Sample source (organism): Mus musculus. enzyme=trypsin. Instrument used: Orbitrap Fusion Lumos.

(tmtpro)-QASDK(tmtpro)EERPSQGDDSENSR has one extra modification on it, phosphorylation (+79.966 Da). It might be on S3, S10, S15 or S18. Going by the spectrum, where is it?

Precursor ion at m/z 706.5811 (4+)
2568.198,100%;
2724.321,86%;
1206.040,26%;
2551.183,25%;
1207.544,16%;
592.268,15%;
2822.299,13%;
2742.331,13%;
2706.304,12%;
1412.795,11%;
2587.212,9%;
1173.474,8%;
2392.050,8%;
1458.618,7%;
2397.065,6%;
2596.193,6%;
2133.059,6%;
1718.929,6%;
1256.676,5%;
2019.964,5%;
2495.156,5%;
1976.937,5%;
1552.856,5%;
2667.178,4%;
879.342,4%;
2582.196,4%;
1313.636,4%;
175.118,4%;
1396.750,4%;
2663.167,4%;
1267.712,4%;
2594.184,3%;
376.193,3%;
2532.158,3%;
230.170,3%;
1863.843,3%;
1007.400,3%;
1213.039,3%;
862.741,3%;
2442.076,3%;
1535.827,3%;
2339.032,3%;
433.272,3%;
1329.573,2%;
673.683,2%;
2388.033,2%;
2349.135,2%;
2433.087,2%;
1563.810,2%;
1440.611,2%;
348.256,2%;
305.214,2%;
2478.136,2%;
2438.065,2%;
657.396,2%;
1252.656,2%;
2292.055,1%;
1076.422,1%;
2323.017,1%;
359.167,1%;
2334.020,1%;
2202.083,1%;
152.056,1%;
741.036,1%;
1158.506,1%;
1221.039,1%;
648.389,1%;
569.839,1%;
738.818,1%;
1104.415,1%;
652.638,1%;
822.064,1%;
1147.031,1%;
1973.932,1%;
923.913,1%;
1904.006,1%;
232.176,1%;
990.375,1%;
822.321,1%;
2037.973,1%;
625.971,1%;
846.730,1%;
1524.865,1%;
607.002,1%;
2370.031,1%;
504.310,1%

Localization to S10 is in line with y5+ at 592.268, y8+ at 879.342 and y9+ at 1007.400; localization to S15 is not. b6+ at 1267.712, b7+ at 1396.750 and b8+ at 1552.856 will fit S10 but will not fit S3. ion(s): y3+ at 376.193, y5+ at 592.268 and y8+ at 879.342 | fits: S10 | does not fit: S18. The site is S10, that is, (tmtpro)-QASDK(tmtpro)EERPS(ph)QGDDSENSR.

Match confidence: 99%
Fragment matches: 175.118 is y1+ | 376.193 is y3+ | 592.268 is y5+ | 822.321 is y7+ | 879.342 is y8+ | 1007.400 is y9+ | 433.272 is b1+ | 504.310 is b2+ | 569.839 is b5++ | 1267.712 is b6+ | 1396.750 is b7+ | 1552.856 is b8+ | 359.167 is y3-NH3+ | 990.375 is y9-NH3+ | 1076.422 is y10-H3PO4+ | 1173.474 is y11-H3PO4+ | 1329.573 is y12-H3PO4+ | 1458.618 is y13-H3PO4+ | 2019.964 is y15-H3PO4+ | 1147.031 is y18-H3PO4++ | 1535.827 is b8-NH3+ | 1718.929 is b10-H3PO4+ | 1904.006 is b12-H3PO4+ | 1524.865 is a8+ | 305.214 is intact tag